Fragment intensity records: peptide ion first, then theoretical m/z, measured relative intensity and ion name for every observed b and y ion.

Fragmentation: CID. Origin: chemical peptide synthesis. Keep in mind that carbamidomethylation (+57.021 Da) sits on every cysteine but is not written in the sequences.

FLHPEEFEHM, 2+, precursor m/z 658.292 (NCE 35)
261.160 1 b2
287.117 7 y2
398.219 61 b3
416.160 2 y3
459.687 8 y7(2+)
515.237 2 b8(2+)
528.216 98 y8(2+)
563.228 7 y4
583.767 32 b9(2+)
584.758 13 y9(2+)
624.314 2 b5
692.271 3 y5
753.357 4 b6
821.313 4 y6
900.425 6 b7
918.366 100 y7
1029.468 15 b8
1055.425 6 y8

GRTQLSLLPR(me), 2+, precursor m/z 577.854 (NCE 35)
189.135 8 y1
214.130 8 b2
286.187 21 y2
315.178 4 b3
399.271 14 y3
435.264 1 b8(2+)
443.236 4 b4
483.790 3 b9(2+)
512.355 13 y4
549.343 6 y9(2+)
556.320 37 b5
599.388 48 y5
643.352 4 b6
712.472 33 y6
756.436 21 b7
840.530 17 y7
869.520 100 b8
941.578 44 y8
966.573 22 b9

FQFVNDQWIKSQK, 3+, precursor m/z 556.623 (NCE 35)
276.134 12 b2
423.203 2 b3
459.264 2 y7(2+)
573.799 4 y9(2+)
623.333 7 y10(2+)
696.867 100 y11(2+)
760.896 4 y12(2+)

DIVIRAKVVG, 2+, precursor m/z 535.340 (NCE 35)
175.108 10 y2
229.118 32 b2
237.158 1 y5(2+)
274.176 8 y3
299.190 2 b5(2+)
328.187 20 b3
334.708 2 b6(2+)
371.750 4 y7(2+)
398.756 4 b7(2+)
402.271 3 y4
421.285 47 y8(2+)
441.271 5 b4
448.290 100 b8(2+)
473.308 8 y5
477.827 61 y9(2+)
497.824 58 b9(2+)
597.372 10 b5
629.409 17 y6
668.409 18 b6
742.493 26 y7
796.504 48 b7
841.562 29 y8
895.572 28 b8

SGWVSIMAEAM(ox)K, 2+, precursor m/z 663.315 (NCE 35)
294.148 4 y2
331.140 35 b3
365.185 16 y3
405.198 3 y7(2+)
430.208 27 b4
494.228 48 y4
498.249 3 y9(2+)
517.241 22 b5
565.265 48 y5
591.288 19 y10(2+)
619.799 2 y11(2+)
630.325 17 b6
696.305 77 y6
761.365 19 b7
809.390 29 y7
832.402 24 b8
896.422 100 y8
961.445 9 b9
995.490 35 y9
1032.482 4 b10
1179.517 12 b11

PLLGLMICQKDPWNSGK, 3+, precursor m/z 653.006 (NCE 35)
211.144 6 b2
324.228 3 b3
381.250 2 b4
405.209 1 y4
466.235 2 y8(2+)
494.334 3 b5
530.265 3 y9(2+)
577.825 2 b10(2+)
591.289 2 y5
610.280 5 y10(2+)
625.374 11 b6
635.338 28 b11(2+)
666.822 4 y11(2+)
688.341 15 y6
732.342 13 y12(2+)
738.458 3 b7
788.884 5 y13(2+)
803.368 4 y7
817.395 42 y14(2+)
833.926 1 b14(2+)
873.937 100 y15(2+)
877.442 2 b15(2+)
905.953 2 b16(2+)
930.479 10 y16(2+)
931.463 16 y8
1059.522 5 y9